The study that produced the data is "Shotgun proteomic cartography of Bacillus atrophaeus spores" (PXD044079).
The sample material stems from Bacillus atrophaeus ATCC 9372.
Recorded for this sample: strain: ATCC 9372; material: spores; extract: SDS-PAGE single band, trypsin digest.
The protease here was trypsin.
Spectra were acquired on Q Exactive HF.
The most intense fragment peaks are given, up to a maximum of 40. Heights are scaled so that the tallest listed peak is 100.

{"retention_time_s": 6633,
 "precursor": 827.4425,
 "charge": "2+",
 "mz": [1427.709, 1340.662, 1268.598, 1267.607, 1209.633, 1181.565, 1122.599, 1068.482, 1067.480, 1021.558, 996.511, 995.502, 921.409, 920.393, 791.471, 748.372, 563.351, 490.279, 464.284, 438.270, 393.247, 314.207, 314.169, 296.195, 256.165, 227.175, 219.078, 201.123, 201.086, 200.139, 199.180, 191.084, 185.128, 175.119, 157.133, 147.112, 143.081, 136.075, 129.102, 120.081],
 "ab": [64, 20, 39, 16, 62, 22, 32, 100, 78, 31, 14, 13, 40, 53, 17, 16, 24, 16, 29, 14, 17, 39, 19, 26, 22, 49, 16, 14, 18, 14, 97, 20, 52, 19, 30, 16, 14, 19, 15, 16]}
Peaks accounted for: y1 +K at 147.112, y3 +FV at 393.247, y4 +A at 464.284, y5 +V at 563.351, y7 +EV at 791.471, y9 +TE at 1021.558, y10 +T at 1122.599, y11 +S at 1209.633, y12 +M at 1340.662, y13 +S at 1427.709, b2 +IL at 227.175, b3 +S at 314.207, y1-H2O at 129.102, b3-H2O at 296.195, a2 at 199.180, internal-SM-CO at 191.084, internal-LS at 201.123, internal-SM at 219.078, immonium F at 120.081
Ranking:
1. ILSMSTTEEVVAFVK [very strong, 99%]
Molecular formula: C74H124N16O24S; Error: +0.6 ppm; Bonds covered: 10 of 14; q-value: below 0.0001; Protein: Phosphoenolpyruvate-protein phosphotransferase (BATR1942_04720, A0ABM5LVL8); Residues: 552-566; Taxon: Bacillus atrophaeus; Measured neutral mass: 1652.870 Da